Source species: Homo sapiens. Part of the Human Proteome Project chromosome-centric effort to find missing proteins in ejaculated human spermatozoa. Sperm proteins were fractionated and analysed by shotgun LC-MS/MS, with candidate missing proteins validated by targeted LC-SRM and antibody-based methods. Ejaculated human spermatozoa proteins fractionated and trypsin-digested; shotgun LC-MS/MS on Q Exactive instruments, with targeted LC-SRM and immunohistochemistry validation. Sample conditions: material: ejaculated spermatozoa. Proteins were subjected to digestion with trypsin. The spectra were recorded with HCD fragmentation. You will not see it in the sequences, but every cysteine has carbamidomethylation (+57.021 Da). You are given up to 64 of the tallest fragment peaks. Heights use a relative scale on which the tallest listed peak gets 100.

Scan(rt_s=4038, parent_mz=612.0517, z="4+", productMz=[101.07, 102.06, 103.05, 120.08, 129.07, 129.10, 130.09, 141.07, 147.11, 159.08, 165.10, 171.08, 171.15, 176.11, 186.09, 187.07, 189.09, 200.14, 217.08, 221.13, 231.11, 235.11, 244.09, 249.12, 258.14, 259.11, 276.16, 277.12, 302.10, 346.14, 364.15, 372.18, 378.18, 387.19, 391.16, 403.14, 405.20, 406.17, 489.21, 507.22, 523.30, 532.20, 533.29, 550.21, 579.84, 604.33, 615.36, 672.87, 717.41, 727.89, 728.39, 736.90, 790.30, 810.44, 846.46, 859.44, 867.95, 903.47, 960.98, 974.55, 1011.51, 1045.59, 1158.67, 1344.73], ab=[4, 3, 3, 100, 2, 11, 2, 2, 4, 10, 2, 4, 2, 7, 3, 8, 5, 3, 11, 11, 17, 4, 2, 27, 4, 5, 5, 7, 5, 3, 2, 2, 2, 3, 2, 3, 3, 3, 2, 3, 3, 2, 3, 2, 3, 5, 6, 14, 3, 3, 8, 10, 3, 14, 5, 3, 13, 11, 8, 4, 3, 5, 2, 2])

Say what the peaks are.
  101.07 Q immonium
  102.06 a1
  120.08 F immonium
  129.10 y1-H2O
  130.09 y1-NH3
  147.11 y1
  159.08 internal DA-CO
  187.07 internal DA
  189.09 internal TD-CO
  200.14 internal AK
  217.08 internal TD
  244.09 internal QD
  249.12 a2
  258.14 y2-H2O
  259.11 b2-H2O
  276.16 y2
  277.12 b2
  302.10 internal DAD
  346.14 internal FTD-H2O
  364.15 internal FTD
  387.19 y3-H2O
  391.16 internal DFQ
  403.14 internal TDAD
  405.20 y3
  406.17 b3-H2O
  507.22 b4-H2O
  523.30 y9++
  533.29 y4
  579.84 y10++
  604.33 y5
  615.36 y11++
  672.87 y12++
  717.41 y6
  727.89 y13-H2O++
  728.39 y13-NH3++
  736.90 y13++
  810.44 y14++
  846.46 y7
  859.44 y15-NH3++
  867.95 y15++
  903.47 y16++
  960.98 y17++
  974.55 y8
  1011.51 y18++
  1045.59 y9
  1158.67 y10
  1344.73 y12

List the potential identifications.
- EFFTDADFQDALAKEIAKEEK (prob. 99%)